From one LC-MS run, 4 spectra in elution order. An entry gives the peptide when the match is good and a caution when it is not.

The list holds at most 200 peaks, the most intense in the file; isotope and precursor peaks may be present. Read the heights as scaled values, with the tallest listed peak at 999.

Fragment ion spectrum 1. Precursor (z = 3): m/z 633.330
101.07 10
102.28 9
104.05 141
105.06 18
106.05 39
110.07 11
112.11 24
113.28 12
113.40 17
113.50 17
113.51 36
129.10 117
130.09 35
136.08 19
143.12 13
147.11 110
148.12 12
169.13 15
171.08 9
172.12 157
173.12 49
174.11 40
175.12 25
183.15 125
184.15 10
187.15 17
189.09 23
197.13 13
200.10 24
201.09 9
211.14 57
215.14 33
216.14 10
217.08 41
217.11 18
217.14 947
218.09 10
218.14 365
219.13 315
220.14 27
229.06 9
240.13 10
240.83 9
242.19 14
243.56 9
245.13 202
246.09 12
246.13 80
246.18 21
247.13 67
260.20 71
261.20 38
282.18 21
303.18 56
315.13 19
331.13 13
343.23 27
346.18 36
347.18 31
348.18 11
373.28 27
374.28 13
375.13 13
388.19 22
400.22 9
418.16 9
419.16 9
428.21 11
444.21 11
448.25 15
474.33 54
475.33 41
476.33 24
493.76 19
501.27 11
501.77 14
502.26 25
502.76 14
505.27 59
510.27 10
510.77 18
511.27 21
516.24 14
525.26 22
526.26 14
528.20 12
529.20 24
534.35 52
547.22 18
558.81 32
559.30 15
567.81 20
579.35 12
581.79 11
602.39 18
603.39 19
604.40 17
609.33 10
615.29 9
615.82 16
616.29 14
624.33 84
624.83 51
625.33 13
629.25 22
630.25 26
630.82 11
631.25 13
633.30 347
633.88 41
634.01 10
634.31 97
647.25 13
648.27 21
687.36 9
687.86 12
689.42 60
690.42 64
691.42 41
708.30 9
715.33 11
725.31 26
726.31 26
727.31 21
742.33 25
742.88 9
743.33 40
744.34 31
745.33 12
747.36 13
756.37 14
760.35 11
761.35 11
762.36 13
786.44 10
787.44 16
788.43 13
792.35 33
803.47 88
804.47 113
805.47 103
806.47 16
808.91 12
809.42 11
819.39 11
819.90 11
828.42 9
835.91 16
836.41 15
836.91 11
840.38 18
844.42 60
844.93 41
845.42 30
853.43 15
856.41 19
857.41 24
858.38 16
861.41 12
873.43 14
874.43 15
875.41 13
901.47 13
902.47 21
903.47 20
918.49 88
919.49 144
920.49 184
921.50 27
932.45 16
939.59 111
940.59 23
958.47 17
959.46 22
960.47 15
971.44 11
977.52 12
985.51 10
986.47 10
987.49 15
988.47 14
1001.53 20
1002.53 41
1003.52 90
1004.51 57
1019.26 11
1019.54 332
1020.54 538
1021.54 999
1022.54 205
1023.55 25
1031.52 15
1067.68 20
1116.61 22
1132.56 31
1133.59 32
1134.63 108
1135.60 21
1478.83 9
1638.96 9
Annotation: 175.12: y1, 448.25: y4, 505.27: y5, 861.41: y8, 932.45: y9, 630.82: y12(2+), 687.36: y13(2+), 808.91: y15(2+), 844.42: y16(2+), 211.14: b2, 282.18: b3, 525.26: b5, 986.47: y10-NH3, 742.88: y14-H2O(2+), 835.91: y16-NH3(2+), 1020.54: b10-NH3, 510.77: b10-NH3(2+), 1133.59: b11-H2O, 853.43: b17-H2O(2+), 183.15: a2, 101.07: imm Q, 184.15: a2 M+1, 511.27: b10-NH3(2+) M+1, 687.86: y13(2+) M+1, 836.41: y16-NH3(2+) M+1, 836.91: y16-NH3(2+) M+2, 844.93: y16(2+) M+1, 845.42: y16(2+) M+2
Proposed sequence: (+26.02)-ALANEIKEAANNQGSSVR
Estimated confidence: 0.40
Observed mass: 1896.968 Da

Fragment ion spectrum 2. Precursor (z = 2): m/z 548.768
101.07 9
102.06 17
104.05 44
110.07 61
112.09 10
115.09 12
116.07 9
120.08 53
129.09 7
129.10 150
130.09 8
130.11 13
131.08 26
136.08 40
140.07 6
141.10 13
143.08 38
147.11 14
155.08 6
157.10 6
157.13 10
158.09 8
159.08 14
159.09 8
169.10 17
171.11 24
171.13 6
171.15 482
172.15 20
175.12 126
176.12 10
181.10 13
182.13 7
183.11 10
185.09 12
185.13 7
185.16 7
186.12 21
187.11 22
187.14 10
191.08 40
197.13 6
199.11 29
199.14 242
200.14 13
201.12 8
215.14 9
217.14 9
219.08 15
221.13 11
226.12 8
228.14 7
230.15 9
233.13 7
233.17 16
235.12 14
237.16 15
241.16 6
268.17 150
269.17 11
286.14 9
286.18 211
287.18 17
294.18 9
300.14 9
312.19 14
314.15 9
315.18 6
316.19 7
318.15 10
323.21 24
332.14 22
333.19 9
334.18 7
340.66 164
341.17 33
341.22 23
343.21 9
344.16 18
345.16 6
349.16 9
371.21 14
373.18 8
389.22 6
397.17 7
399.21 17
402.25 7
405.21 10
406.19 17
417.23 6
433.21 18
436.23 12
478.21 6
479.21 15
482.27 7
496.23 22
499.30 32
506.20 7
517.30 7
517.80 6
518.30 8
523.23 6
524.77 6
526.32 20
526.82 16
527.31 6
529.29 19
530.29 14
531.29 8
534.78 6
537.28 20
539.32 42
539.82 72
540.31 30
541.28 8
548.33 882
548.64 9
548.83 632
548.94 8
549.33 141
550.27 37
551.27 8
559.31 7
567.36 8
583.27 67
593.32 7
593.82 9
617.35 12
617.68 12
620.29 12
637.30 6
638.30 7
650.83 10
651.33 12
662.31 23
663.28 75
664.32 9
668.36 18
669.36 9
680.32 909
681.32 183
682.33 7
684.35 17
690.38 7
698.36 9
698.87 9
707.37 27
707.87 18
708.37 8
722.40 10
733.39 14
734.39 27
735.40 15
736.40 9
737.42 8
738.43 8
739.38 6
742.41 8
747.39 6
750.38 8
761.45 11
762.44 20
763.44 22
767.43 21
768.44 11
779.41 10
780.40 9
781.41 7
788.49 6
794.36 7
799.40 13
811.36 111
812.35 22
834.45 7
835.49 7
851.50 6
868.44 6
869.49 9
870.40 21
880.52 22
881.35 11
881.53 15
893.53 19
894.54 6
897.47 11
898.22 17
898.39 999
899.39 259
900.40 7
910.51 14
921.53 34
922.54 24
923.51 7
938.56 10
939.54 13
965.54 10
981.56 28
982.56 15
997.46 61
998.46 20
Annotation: 175.12: y1, 349.16: y2, 496.23: y3, 583.27: y4, 680.32: y5, 340.66: y5(2+), 811.36: y6, 406.19: y6(2+), 898.39: y7, 997.46: y8, 199.14: b2, 286.18: b3, 158.09: y1-NH3, 332.14: y2-NH3, 479.21: y3-NH3, 662.31: y5-H2O, 397.17: y6-H2O(2+), 268.17: b3-H2O, 399.21: b4-H2O, 171.15: a2, 157.10: int. PS-CO, 169.10: int. VS-H2O, 185.09: int. PS, 187.11: int. VS, 191.08: int. SM-CO, 219.08: int. SM, 300.14: int. VSM-H2O, 318.15: int. VSM, 506.20: int. PSFC(+71.04), 104.05: imm M, 112.09: imm R-NH3, 120.08: imm F, 172.15: a2 M+1, 176.12: y1 M+1, 269.17: b3-H2O M+1, 287.18: b3 M+1, 341.17: y5(2+) M+1, 681.32: y5 M+1, 682.33: y5 M+2, 899.39: y7 M+1, 900.40: y7 M+2, 998.46: y8 M+1
Proposed sequence: VVSMPSFC(+71.04)R
Estimated confidence: 0.75
Observed mass: 1095.521 Da

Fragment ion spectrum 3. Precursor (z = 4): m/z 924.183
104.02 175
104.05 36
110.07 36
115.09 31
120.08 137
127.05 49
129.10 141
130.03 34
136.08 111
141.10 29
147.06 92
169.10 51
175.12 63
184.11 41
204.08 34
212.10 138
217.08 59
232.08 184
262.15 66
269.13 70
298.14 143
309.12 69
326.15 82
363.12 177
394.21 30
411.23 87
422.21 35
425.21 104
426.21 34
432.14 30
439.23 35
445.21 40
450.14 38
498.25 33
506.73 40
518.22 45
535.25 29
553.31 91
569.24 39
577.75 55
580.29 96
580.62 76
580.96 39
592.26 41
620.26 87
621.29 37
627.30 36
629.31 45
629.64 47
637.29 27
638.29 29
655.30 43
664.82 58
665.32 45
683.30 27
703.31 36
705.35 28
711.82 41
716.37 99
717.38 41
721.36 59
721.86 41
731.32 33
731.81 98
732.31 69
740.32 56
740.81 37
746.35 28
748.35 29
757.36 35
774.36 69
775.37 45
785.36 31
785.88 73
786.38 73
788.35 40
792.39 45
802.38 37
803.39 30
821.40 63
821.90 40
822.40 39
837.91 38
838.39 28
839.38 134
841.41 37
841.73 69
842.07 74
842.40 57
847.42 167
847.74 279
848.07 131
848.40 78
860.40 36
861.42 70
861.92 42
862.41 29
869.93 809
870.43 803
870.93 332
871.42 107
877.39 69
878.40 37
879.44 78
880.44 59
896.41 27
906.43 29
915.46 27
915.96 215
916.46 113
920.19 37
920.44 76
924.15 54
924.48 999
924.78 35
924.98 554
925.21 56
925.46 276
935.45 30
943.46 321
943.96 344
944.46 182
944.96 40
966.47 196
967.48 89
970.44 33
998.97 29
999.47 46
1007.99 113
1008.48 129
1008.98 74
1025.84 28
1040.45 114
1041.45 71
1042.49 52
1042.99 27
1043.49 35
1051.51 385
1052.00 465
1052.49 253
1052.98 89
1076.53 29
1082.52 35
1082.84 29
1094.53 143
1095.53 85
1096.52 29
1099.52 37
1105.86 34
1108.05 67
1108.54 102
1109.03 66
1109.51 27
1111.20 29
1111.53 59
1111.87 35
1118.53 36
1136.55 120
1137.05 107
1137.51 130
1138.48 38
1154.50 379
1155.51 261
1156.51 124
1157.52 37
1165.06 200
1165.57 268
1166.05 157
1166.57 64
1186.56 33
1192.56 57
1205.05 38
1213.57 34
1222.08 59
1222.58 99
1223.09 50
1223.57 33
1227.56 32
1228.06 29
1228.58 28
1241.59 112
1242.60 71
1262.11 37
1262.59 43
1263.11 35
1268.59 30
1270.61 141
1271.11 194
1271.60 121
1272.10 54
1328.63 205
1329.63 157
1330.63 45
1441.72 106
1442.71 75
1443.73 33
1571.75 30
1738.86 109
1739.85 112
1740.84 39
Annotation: 175.12: y1, 262.15: y2, 425.21: y3, 553.31: y4, 716.37: y5, 879.44: y6, 966.47: y7, 1094.53: y8, 1241.59: y9, 1328.63: y10, 664.82: y10(2+), 1441.72: y11, 721.36: y11(2+), 785.88: y12(2+), 821.40: y13(2+), 1738.86: y14, 869.93: y14(2+), 580.29: y14(3+), 943.46: y15(2+), 629.31: y15(3+), 1007.99: y16(2+), 1051.51: y17(2+), 1108.05: y18(2+), 1136.55: y19(2+), 1165.06: y20(2+), 1222.08: y21(2+), 1270.61: y22(2+), 847.42: y22(3+), 1111.20: y29(3+), 232.08: b2, 363.12: b3, 450.14: b4, 620.26: b6, 748.35: b7, 877.39: b8, 1040.45: b9, 1154.50: b10, 577.75: b10(2+), 683.30: b12(2+), 711.82: b13(2+), 740.32: b14(2+), 861.42: y6-H2O, 862.41: y6-NH3, 1076.53: y8-H2O, 998.97: y16-H2O(2+), 999.47: y16-NH3(2+), 1042.49: y17-H2O(2+), 1099.52: y18-NH3(2+), 1213.57: y21-NH3(2+), 1262.11: y22-NH3(2+), 432.14: b4-H2O, 731.32: b7-NH3, 569.24: b10-NH3(2+), 703.31: b13-NH3(2+), 731.81: b14-NH3(2+), 788.35: b15-NH3(2+), 147.06: a1, 204.08: a2, 592.26: a6, 141.10: int. PA-CO, 169.10: int. PA, 184.11: int. NP-CO, 212.10: int. NP, 217.08: int. SE, 269.13: int. PNG, 298.14: int. PAE, 326.15: int. NPN, 411.23: int. PAEL, 439.23: int. PNGGL, 445.21: int. EFPA, 498.25: int. PAELS, 535.25: int. KEYN, 104.05: imm M, 120.08: imm F, 136.08: imm Y, 580.62: y14(3+) M+1, 580.96: y14(3+) M+2, 629.64: y15(3+) M+1, 665.32: y10(2+) M+1, 717.38: y5 M+1, 721.86: y11(2+) M+1, 732.31: b14-NH3(2+) M+1, 786.38: y12(2+) M+1, 870.43: y14(2+) M+1, 870.93: y14(2+) M+2, 871.42: y14(2+) M+3, 878.40: b8 M+1, 880.44: y6 M+1, 943.96: y15(2+) M+1, 944.46: y15(2+) M+2, 944.96: y15(2+) M+3, 967.48: y7 M+1, 1008.48: y16(2+) M+1, 1008.98: y16(2+) M+2, 1041.45: b9 M+1, 1042.99: y17-H2O(2+) M+1, 1043.49: y17-H2O(2+) M+2, 1095.53: y8 M+1, 1108.54: y18(2+) M+1, 1111.53: y29(3+) M+1, 1111.87: y29(3+) M+2, 1137.05: y19(2+) M+1, 1155.51: b10 M+1, 1156.51: b10 M+2, 1157.52: b10 M+3, 1165.57: y20(2+) M+1, 1222.58: y21(2+) M+1, 1223.09: y21(2+) M+2, 1242.60: y9 M+1, 1271.11: y22(2+) M+1, 1329.63: y10 M+1, 1330.63: y10 M+2, 1442.71: y11 M+1
Proposed sequence: C(+71.04)GMSGLKEYNPNGGLSEFPAELSFQSYYKYSR
Estimated confidence: 0.75
Observed mass: 3692.703 Da

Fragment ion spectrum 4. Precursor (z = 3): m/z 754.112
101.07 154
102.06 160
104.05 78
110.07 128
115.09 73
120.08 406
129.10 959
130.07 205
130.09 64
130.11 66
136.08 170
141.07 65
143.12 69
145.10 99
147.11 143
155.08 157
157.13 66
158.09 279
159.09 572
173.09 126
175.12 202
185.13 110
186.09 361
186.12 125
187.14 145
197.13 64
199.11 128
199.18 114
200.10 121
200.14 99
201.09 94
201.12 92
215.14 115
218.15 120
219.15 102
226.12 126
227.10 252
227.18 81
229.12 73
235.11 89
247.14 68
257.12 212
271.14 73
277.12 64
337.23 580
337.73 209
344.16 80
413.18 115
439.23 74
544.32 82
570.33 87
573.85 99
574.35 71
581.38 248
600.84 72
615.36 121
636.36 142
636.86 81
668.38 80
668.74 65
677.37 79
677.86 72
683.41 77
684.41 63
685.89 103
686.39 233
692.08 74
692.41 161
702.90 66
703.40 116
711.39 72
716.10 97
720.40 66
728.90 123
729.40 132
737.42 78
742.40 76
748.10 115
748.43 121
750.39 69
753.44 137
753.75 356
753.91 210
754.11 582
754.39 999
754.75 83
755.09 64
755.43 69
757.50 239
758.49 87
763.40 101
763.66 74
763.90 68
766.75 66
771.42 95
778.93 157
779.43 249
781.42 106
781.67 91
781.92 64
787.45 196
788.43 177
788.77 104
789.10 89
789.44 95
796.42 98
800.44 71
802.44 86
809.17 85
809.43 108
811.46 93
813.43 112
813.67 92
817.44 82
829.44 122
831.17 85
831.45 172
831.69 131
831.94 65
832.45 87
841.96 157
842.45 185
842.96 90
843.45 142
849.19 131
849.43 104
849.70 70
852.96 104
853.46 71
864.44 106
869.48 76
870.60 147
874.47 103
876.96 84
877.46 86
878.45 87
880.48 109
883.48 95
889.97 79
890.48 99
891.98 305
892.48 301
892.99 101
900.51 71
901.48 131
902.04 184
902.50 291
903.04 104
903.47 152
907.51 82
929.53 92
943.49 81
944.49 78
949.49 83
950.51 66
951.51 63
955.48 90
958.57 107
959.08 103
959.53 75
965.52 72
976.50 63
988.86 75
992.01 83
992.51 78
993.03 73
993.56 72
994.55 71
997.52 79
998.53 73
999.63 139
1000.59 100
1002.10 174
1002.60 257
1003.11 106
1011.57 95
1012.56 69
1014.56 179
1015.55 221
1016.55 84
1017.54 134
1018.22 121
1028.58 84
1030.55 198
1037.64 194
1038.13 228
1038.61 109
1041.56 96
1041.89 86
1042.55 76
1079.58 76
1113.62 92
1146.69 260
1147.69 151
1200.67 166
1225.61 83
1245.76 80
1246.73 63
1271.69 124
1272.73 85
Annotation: 147.11: y1, 218.15: y2, 757.50: y7, 999.63: y9, 1146.69: y10, 573.85: y10(2+), 1245.76: y11, 902.04: y16(2+), 958.57: y17(2+), 1002.10: y18(2+), 692.08: y19(3+), 186.09: b2, 257.12: b3, 344.16: b4, 686.39: b7, 901.48: b9, 1014.56: b10, 1113.62: b11, 129.10: y1-H2O, 130.09: y1-NH3, 200.14: y2-H2O, 201.12: y2-NH3, 439.23: b5-H2O, 668.38: b7-H2O, 883.48: b9-H2O, 997.52: b10-NH3, 771.42: b15-H2O(2+), 158.09: a2, 748.10: p-NH3(3+), 101.07: imm Q, 102.06: imm E, 120.08: imm F, 130.11: y1-H2O M+1, 574.35: y10(2+) M+1, 692.41: y19(3+) M+1, 959.08: y17(2+) M+1, 998.53: b10-NH3 M+1, 1002.60: y18(2+) M+1, 1003.11: y18(2+) M+2, 1015.55: b10 M+1, 1016.55: b10 M+2, 1147.69: y10 M+1
Proposed sequence: NAASLTKSQLVFELGKQLLAK selected as M+1
Estimated confidence: 0.99
Observed mass: 2259.314 Da (M+1 peak)

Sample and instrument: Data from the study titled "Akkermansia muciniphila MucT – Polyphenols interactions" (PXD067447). The biological material was derived from Akkermansia muciniphila ATCC BAA-835. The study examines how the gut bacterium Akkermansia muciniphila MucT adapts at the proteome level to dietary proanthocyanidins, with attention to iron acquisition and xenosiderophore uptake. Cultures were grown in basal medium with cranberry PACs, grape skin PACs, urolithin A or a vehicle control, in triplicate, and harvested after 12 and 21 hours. Recorded for this sample: strain: MucT (ATCC BAA-835); material: cells; medium: basal medium; treatment: vehicle control; time: 12 h. The peptides result from digestion with trypsin. Spectra from Orbitrap Exploris 480, fragmentation method HCD.